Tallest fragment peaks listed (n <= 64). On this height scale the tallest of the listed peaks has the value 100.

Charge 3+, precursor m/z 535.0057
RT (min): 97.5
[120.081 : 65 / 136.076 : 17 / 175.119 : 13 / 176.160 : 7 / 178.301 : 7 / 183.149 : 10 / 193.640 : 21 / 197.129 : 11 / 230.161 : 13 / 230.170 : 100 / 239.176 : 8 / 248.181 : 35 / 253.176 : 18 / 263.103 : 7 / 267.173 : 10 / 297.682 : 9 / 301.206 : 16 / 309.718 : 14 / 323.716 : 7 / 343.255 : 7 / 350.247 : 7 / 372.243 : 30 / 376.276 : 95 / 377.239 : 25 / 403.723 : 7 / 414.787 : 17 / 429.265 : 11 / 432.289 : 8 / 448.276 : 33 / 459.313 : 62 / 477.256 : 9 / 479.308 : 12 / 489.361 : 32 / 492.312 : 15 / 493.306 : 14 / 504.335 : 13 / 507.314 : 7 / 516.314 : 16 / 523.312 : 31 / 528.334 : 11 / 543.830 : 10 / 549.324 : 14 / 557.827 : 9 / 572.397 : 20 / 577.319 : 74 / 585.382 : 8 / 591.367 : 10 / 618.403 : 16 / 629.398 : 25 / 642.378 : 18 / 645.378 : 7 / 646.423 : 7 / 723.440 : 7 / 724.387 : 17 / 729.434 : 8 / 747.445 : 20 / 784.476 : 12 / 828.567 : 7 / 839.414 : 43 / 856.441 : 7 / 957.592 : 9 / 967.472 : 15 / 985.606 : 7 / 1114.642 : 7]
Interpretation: (tmt)-RFIPLEELK(tmt), probability 99%
Mods: a TMT 6/10/11-plex tag on the N-terminus and a TMT 6/10/11-plex tag on K9; Molecular formula: C70[13C]8H129N15[15N]2O18; Bond coverage: 8 of 8; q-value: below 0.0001; From protein: Thymocyte nuclear protein 1 (Thyn1, Q91YJ3); Organism: Mus musculus; Residues whose order the peaks leave open: none
Fragment matches:
120.081 F immonium
193.640 b1^2+
230.170 whole tag
267.173 b2^2+
323.716 b3^2+
372.243 b4^2+
376.276 y1
489.361 y2
493.306 b6^2+
516.314 b2-17
557.827 b7^2+
618.403 y3
629.398 b3-17
646.423 b3
729.434 y4-18
747.445 y4
957.592 y6
985.606 b6
1114.642 b7
Likely also present: (tmt)-FAEFDQIM(ox)K(tmt)/3 at m/z 534.96, with b2 448.276, y2 523.312, b3 577.319, b4 724.387, b5 839.414, b6 967.472

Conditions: This one is from Mus musculus. Sample details: material: spinal cord, Triton X-100 insoluble fraction; extract: 0.5% Triton X-100 insoluble fraction. The protein sample was treated with trypsin for digestion. Source instrument: Orbitrap Fusion Lumos.